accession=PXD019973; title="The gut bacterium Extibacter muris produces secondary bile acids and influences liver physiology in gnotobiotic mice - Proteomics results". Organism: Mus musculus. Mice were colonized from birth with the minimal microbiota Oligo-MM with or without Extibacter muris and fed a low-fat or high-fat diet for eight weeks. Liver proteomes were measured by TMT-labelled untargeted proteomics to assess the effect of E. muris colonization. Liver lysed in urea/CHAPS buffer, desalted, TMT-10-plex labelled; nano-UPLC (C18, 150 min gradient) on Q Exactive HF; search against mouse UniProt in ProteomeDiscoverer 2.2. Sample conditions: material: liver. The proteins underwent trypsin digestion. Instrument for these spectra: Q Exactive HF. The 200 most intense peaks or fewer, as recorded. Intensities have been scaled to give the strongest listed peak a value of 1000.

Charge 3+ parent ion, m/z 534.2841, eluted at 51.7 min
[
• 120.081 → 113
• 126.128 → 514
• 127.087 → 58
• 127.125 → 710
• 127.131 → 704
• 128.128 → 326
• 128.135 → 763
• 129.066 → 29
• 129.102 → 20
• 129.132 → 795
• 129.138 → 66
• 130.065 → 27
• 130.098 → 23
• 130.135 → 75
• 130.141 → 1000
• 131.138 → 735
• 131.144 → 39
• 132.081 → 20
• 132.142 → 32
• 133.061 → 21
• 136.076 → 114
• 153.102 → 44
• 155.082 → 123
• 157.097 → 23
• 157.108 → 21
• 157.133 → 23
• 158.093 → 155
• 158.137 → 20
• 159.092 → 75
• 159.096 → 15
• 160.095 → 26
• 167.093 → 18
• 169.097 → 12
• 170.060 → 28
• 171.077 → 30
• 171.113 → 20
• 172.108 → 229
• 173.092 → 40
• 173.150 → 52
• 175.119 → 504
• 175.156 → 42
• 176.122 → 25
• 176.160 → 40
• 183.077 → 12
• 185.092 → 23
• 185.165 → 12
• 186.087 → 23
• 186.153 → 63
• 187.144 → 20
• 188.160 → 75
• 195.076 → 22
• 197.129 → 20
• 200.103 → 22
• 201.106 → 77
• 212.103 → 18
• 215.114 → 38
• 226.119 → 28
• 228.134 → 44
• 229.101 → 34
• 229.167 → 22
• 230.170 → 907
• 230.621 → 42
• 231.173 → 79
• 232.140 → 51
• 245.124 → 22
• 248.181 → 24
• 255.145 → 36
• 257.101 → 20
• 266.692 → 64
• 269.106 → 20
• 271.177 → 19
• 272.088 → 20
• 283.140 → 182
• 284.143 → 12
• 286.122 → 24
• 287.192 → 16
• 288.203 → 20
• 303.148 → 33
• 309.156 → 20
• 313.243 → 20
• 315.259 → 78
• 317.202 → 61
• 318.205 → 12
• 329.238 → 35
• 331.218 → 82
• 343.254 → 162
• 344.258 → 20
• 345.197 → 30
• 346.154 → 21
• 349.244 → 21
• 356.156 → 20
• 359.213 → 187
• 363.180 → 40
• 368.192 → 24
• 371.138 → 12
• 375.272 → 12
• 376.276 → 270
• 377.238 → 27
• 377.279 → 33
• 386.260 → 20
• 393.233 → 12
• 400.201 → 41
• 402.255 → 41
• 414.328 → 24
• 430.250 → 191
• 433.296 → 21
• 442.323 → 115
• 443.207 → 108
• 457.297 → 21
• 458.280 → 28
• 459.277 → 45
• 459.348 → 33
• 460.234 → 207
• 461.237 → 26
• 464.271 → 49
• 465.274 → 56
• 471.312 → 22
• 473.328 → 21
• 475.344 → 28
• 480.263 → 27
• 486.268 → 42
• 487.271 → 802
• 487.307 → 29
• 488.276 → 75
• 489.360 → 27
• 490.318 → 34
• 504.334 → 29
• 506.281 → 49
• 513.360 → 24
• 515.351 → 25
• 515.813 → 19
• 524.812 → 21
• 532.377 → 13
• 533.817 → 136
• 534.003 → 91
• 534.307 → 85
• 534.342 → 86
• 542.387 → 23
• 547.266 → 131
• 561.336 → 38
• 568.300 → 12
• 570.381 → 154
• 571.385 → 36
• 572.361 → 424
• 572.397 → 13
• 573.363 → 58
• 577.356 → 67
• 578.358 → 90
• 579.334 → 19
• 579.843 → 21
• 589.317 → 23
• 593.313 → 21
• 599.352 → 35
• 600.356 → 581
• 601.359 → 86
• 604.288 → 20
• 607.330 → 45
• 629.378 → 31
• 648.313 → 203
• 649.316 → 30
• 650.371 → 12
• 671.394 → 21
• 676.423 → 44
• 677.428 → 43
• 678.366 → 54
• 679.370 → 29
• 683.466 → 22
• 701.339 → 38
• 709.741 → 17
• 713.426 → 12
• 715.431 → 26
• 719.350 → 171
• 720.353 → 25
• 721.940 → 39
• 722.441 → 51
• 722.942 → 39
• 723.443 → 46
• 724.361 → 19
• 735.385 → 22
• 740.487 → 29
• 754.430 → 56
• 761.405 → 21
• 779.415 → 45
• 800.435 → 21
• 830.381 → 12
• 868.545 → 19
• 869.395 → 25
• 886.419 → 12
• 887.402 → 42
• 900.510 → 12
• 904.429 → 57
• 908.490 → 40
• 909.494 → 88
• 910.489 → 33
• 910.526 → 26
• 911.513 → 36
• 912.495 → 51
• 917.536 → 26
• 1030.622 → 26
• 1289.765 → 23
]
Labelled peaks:
175.119,y1
232.140,y2
363.180,y3
460.234,y4
230.621,y4^2+
547.266,y5
648.313,y6
719.350,y7
904.429,y9
359.213,b1
430.250,b2
487.271,b3
600.356,b4
754.430,b6
157.108,y1-H2O
158.093,y1-NH3
215.114,y2-NH3
346.154,y3-NH3
443.207,y4-NH3
701.339,y7-H2O
830.381,y8-NH3
886.419,y9-H2O
887.402,y9-NH3
331.218,a1
402.255,a2
459.277,a3
572.361,a4
127.087,internal PG-CO
129.066,internal AG
155.082,internal PG
157.097,internal SP-CO
171.113,internal GL
172.108,internal QA-CO
173.092,internal AT
185.092,internal SP
186.087,internal GQ
200.103,internal QA
201.106,internal PM-CO
229.101,internal PM
283.140,internal PGQ
286.122,internal PMG
230.170,intact tag
126.128,reporter
127.125,reporter
127.131,reporter
128.128,reporter
128.135,reporter
129.132,reporter
129.138,reporter
130.135,reporter
130.141,reporter
131.138,reporter
131.144,reporter
132.142,reporter iso1
159.096,y1-NH3 iso1
176.122,y1 iso1
231.173,intact tag iso1
284.143,internal PGQ iso1
461.237,y4 iso1
488.276,b3 iso1
573.363,a4 iso1
601.359,b4 iso1
649.316,y6 iso1
720.353,y7 iso1
Sequences that fit:
  (tmt)-EAGLPGQATSPMGR | confident
PTMs: a TMT 6/10/11-plex tag on the N-terminus
Chemical formula: C64[13C]4H114N19[15N]O22S
Measured neutral mass: 1599.830 Da
Residues whose order the peaks leave open: none